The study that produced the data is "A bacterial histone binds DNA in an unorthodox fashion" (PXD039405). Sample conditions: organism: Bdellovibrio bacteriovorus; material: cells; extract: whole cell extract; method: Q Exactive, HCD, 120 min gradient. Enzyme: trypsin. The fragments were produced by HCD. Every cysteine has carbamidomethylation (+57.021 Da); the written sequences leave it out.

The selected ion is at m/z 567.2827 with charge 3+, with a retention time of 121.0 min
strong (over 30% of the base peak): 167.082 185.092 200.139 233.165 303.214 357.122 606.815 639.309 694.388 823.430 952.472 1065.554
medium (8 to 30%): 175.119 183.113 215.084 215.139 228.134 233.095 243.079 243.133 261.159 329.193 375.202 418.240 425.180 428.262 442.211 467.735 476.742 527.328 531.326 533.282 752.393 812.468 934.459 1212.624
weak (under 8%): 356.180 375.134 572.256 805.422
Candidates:
* EMNIFLEEYIDKR [99%]
PTMs: none
Mass error: -1.4 ppm
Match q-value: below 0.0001
Source protein: Adventurous gliding motility protein U (B9G79_11430, A0A1Z3N9J3)
Location: 315-327
Species: Bdellovibrio bacteriovorus
Order not fixed by the main ion series: E1-N3
Peaks accounted for: 175.119 is y1, 303.214 is y2, 418.240 is y3, 531.326 is y4, 694.388 is y5, 823.430 is y6, 952.472 is y7, 476.742 is y7++, 1065.554 is y8, 533.282 is y8++, 1212.624 is y9, 606.815 is y9++, 375.134 is b3, 805.422 is y6-H2O, 934.459 is y7-H2O, 467.735 is y7-H2O++, 243.079 is b2-H2O, 357.122 is b3-H2O, 233.095 is a2, 200.139 is internal NI-CO, 215.139 is internal LE-CO, 228.134 is internal NI, 233.165 is internal IF-CO, 243.133 is internal LE, 261.159 is internal IF, 375.202 is internal NIF